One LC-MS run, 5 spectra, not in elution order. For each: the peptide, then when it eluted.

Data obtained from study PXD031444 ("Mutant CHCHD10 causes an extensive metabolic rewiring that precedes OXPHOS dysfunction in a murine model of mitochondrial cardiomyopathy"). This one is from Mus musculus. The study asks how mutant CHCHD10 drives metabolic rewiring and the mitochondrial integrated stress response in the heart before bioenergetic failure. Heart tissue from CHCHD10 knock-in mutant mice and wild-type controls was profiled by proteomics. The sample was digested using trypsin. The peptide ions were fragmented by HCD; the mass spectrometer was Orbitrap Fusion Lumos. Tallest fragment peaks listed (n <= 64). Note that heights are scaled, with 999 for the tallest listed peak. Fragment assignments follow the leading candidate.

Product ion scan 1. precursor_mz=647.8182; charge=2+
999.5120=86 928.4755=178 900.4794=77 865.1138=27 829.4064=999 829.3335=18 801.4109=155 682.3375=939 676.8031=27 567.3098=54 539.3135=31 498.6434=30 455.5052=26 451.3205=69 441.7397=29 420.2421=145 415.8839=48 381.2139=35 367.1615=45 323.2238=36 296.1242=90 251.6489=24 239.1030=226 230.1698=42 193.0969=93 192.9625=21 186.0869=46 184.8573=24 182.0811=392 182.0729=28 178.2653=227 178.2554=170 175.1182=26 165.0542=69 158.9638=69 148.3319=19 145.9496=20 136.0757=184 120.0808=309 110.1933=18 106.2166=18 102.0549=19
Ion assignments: [(120.0808, "imm F"), (136.0757, "imm Y"), (182.0811, "y1"), (186.0869, "int(AGG)"), (239.1030, "y2"), (296.1242, "y3"), (367.1615, "y4"), (420.2421, "b1"), (539.3135, "a2"), (567.3098, "b2"), (682.3375, "b3"), (801.4109, "a4"), (829.4064, "b4"), (900.4794, "a5"), (928.4755, "b5"), (999.5120, "b6")]
First choice: [TMTpro]-DFDFVAGGY (confident)
Recorded at 81.4 min

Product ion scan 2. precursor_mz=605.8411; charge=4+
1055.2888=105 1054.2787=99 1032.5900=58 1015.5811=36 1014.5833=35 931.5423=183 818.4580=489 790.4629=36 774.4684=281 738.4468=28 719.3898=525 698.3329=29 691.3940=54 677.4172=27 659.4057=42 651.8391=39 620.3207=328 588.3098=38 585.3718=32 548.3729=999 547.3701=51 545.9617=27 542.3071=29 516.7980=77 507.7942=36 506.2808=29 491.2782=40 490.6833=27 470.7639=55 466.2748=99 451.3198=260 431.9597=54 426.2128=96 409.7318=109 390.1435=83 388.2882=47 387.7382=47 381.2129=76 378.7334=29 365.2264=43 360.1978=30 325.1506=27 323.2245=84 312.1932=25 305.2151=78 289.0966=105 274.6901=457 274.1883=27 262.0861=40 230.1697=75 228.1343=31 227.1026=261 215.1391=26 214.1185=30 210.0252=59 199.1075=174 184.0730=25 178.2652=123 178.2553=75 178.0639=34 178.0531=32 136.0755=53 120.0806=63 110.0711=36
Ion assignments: [(199.1075, "int(PE-CO)"), (214.1185, "int(VGG)"), (215.1391, "int(LT)"), (227.1026, "int(PE)"), (228.1343, "int(QV)"), (262.0861, "int(TC[Carbamidomethyl])"), (274.6901, "y2^2"), (289.0966, "int(C[Carbamidomethyl]Q)"), (305.2151, "whole tag"), (378.7334, "y4-H2O^2"), (387.7382, "y4^2"), (390.1435, "int(TC[Carbamidomethyl]Q)"), (451.3198, "y1"), (491.2782, "b2"), (548.3729, "y2"), (620.3207, "b3"), (659.4057, "y3-H2O"), (677.4172, "y3"), (691.3940, "a4"), (719.3898, "b4"), (774.4684, "y4"), (790.4629, "a5"), (818.4580, "b5"), (931.5423, "b6"), (1014.5833, "b7-H2O"), (1015.5811, "b7-H2O iso1"), (1032.5900, "b7")]
First choice: [TMTpro]-GEEVVLTC[Carbamidomethyl]QVGGLPEPK[TMTpro] (confident)
Recorded at 68.5 min

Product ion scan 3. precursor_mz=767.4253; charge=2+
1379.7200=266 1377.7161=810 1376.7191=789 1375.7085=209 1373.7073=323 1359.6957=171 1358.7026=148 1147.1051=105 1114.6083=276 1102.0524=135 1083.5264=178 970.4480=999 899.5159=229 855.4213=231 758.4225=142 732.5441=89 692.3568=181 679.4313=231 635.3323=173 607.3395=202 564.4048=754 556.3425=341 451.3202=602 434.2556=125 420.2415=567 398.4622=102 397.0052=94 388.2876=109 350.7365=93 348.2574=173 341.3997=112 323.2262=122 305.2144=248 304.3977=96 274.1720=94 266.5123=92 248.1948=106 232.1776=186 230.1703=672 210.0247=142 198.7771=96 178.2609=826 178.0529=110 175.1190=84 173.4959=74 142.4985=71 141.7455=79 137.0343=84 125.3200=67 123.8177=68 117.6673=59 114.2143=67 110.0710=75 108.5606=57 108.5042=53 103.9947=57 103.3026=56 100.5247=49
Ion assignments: [(305.2144, "whole tag"), (420.2415, "b1"), (451.3202, "y1"), (564.4048, "y2"), (607.3395, "a3"), (635.3323, "b3"), (679.4313, "y3"), (692.3568, "b4"), (758.4225, "parent-H2O^2"), (855.4213, "b5"), (899.5159, "y5"), (970.4480, "b6"), (1083.5264, "b7"), (1114.6083, "y7")]
First choice: [TMTpro]-DNTGYDLK[TMTpro] (confident)
Recorded at 37.4 min

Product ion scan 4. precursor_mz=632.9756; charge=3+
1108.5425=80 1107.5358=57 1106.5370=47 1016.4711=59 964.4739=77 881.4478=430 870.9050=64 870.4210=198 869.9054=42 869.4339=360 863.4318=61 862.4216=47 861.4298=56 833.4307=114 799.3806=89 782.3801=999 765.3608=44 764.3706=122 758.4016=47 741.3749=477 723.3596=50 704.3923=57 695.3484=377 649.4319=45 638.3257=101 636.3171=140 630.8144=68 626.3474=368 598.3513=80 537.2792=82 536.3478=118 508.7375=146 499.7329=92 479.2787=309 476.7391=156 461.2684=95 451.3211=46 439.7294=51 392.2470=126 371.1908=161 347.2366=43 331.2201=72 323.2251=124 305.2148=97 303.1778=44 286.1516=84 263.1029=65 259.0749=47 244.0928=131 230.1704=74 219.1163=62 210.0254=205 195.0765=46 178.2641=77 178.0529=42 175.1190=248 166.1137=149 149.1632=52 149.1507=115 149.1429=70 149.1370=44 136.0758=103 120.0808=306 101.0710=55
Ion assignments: [(101.0710, "imm Q"), (120.0808, "imm F"), (175.1190, "y1"), (244.0928, "int(DQ)"), (263.1029, "int(FD)"), (286.1516, "y2-NH3"), (303.1778, "y2"), (305.2148, "whole tag"), (392.2470, "b1"), (461.2684, "b2-H2O"), (479.2787, "b2"), (537.2792, "y4"), (598.3513, "a3"), (626.3474, "b3"), (638.3257, "y5"), (695.3484, "y6"), (723.3596, "b4-H2O"), (741.3749, "b4"), (764.3706, "y7-H2O"), (765.3608, "y7-NH3"), (782.3801, "y7"), (863.4318, "y8-H2O"), (869.4339, "b5"), (881.4478, "y8"), (1016.4711, "b6")]
First choice: [TMTpro]-SSFDQM[Oxidation]VSGTSFQR (confident)
Recorded at 41.0 min

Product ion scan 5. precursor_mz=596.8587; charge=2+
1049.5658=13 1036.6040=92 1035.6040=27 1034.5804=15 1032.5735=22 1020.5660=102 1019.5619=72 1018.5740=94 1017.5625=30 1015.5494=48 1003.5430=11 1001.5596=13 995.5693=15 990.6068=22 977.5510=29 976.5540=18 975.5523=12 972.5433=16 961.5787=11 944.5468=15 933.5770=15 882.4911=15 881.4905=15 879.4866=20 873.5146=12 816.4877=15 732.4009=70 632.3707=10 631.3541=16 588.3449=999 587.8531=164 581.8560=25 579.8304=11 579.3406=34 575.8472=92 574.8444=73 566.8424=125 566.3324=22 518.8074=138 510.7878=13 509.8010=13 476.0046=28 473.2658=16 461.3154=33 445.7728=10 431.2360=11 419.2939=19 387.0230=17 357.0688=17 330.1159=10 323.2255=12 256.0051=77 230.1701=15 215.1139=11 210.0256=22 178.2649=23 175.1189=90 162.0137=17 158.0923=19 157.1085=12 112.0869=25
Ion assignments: [(112.0869, "imm R-NH3"), (157.1085, "y1-H2O"), (158.0923, "y1-NH3"), (175.1189, "y1"), (215.1139, "y2-NH3"), (431.2360, "y5"), (445.7728, "b6^2"), (461.3154, "b1"), (509.8010, "b8^2"), (587.8531, "parent-H2O^2"), (588.3449, "parent-NH3^2"), (631.3541, "y7"), (632.3707, "b3-NH3"), (732.4009, "y8"), (816.4877, "b5-NH3"), (873.5146, "b6-NH3"), (933.5770, "a7"), (944.5468, "b7-NH3"), (961.5787, "b7")]
First choice: [TMTpro]-RTSLAGAGR (confident)
Recorded at 11.9 min